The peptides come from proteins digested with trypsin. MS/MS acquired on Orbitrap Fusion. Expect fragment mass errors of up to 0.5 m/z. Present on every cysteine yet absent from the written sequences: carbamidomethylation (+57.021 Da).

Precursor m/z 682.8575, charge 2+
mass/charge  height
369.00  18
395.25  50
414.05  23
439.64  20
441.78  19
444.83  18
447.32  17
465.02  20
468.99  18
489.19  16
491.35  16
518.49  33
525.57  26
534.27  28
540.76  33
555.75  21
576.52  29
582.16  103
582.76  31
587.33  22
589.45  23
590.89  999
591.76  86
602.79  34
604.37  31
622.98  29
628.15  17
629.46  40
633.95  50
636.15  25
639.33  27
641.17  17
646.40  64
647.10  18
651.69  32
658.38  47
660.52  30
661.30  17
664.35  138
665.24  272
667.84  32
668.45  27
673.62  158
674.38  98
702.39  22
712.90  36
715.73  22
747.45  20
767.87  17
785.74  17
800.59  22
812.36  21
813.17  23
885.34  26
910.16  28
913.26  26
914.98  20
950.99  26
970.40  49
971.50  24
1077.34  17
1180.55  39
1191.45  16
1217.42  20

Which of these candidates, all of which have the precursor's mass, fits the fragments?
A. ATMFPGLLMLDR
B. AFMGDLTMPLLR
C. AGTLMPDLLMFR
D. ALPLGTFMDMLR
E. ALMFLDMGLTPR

Candidate D. Count of matched b and y ions: 3 for A, 3 for B, 1 for C, 10 for D and 7 for E.

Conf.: 99%
Marked peaks: 395.25: b4+, 534.27: y4+, 582.16: y10-H2O++ or y10-NH3++, 590.89: y10++, 665.24: y5+, 673.62: precursor-H2O++, 812.36: y6+, 913.26: y7+, 970.40: y8+, 971.50: y8+ isotope, 1180.55: y10+